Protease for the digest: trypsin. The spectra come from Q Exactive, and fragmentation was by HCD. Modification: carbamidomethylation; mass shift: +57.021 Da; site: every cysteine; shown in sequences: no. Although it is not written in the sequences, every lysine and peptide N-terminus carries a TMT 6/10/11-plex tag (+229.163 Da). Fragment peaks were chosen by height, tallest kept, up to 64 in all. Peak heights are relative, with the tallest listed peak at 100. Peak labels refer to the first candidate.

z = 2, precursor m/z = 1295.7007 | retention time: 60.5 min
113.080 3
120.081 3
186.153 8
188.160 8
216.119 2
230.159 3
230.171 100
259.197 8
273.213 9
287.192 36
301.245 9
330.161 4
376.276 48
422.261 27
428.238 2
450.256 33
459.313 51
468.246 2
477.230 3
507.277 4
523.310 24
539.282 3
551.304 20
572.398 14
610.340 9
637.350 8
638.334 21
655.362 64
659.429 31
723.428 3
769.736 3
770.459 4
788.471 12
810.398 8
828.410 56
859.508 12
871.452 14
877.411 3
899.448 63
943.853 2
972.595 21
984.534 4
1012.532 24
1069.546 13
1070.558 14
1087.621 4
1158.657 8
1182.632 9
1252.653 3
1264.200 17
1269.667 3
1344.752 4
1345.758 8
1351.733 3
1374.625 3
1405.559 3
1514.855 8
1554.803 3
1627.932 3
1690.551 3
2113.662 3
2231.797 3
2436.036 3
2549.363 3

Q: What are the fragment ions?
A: whole tag (230.171) | a1 (259.197) | b1 (287.192) | y1 (376.276) | a2 (422.261) | b2 (450.256) | y2-CH4SO (459.313) | y2 (523.310) | b3 (551.304) | y3-CH4SO (572.398) | a4 (610.340) | b4 (638.334) | y4-CH4SO (659.429) | y4 (723.428) | y5-CH4SO (788.471) | b5-H2O (810.398) | b5 (828.410) | y6-CH4SO (859.508) | a6 (871.452) | b6 (899.448) | y7-CH4SO (972.595) | a7 (984.534) | b7 (1012.532) | b8 (1069.546) | b8 isotope (1070.558) | y8-CH4SO (1087.621) | y9-CH4SO (1158.657) | b9 (1182.632) | b10 (1269.667) | y11-CH4SO (1344.752) | y13-CH4SO (1514.855) | b13 (1554.803)

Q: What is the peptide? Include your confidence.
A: GYTSW[Trp->Kynurenin]AIGLSVADLAESIM[Oxidation]K
Confidence in the match: 90%

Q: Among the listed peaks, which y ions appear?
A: y1, y2 and y4.

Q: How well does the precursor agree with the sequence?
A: From the calculated m/z, 1295.6956, an error of +4.0 ppm follows.